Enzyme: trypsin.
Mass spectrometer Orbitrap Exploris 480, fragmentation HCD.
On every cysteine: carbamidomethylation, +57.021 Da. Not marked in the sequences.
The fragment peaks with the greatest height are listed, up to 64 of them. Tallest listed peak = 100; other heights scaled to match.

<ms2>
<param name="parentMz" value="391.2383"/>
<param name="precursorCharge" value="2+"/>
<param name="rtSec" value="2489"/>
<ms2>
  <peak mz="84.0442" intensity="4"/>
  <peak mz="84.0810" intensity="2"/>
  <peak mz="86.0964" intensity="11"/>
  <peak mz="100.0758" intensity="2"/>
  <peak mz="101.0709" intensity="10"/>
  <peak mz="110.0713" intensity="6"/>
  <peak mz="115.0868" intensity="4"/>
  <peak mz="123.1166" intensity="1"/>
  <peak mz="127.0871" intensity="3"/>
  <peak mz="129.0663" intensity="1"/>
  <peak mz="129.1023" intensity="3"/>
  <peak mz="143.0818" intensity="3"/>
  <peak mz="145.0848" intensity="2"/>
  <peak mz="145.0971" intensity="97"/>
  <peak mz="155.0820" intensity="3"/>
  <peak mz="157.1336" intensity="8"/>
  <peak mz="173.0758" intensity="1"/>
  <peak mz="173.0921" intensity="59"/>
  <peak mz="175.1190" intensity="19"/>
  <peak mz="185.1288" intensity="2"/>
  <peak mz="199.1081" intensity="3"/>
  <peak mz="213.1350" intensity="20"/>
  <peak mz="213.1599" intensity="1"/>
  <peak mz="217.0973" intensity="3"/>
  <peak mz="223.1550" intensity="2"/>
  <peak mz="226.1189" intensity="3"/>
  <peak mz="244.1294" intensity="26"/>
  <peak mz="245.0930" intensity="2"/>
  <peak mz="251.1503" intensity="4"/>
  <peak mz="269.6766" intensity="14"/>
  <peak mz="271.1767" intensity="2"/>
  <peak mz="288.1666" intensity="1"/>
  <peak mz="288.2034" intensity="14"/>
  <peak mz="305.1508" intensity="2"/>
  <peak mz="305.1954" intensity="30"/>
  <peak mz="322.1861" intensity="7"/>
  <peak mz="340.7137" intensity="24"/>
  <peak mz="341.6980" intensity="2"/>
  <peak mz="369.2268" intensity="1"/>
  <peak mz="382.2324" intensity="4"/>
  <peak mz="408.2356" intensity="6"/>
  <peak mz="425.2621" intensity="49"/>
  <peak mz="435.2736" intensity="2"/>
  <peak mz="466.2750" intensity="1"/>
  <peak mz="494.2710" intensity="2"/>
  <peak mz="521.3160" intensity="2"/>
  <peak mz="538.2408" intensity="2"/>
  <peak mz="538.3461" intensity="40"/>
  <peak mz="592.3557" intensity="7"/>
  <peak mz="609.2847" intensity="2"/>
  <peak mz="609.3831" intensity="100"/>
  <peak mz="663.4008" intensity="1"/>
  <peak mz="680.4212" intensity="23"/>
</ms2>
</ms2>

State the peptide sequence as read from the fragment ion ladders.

With m/z 391.2383 and charge 2+, the precursor has a neutral mass of 780.462 Da.

y series, C-terminal residue first, counted from water plus a proton (19.018):
y1 175.1190: +156.1012 = R
y2 288.2034: +113.0844 = L/I
y3 425.2621: +137.0587 = H
y4 538.3461: +113.0840 = L/I
y5 609.3831: +71.0370 = A
y6 680.4212: +71.0381 = A
MH+ - last y ion: 101.05 = T

b series, read from the N-terminus, starting from a proton (1.007):
b2 173.0921: +172.0848 = a gap consistent with A + T
b3 244.1294: +71.0373 = A
b5 494.2710: +250.1416 = a gap consistent with H + L/I
From the last b ion to the whole peptide (MH+ - H2O): 269.19 = a gap consistent with L/I + R

Peptide match TAALHIR; calc. mass 780.461 Da. Caveat: nothing in these steps tells L from I.

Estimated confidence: very high
Fragment matches: 86.10 imm. L/I | 110.07 imm. H | 115.09 int(AA-28) | 143.08 int(AA) | 145.10 a2 | 155.08 b2-18 | 157.13 int(AL-28) | 173.09 b2 | 175.12 y1 | 185.13 int(AL) | 223.16 int(LH-28) | 226.12 b3-18 | 244.13 b3 | 251.15 int(LH) | 269.68 y4^2 | 271.18 y2-17 | 288.20 y2 | 305.20 y5^2 | 322.19 int(ALH) | 340.71 y6^2 | 382.23 precursor-18^2 | 408.24 y3-17 | 425.26 y3 | 435.27 int(ALHI) | 466.28 a5 | 494.27 b5 | 521.32 y4-17 | 538.35 y4 | 592.36 y5-17 | 609.38 y5 | 680.42 y6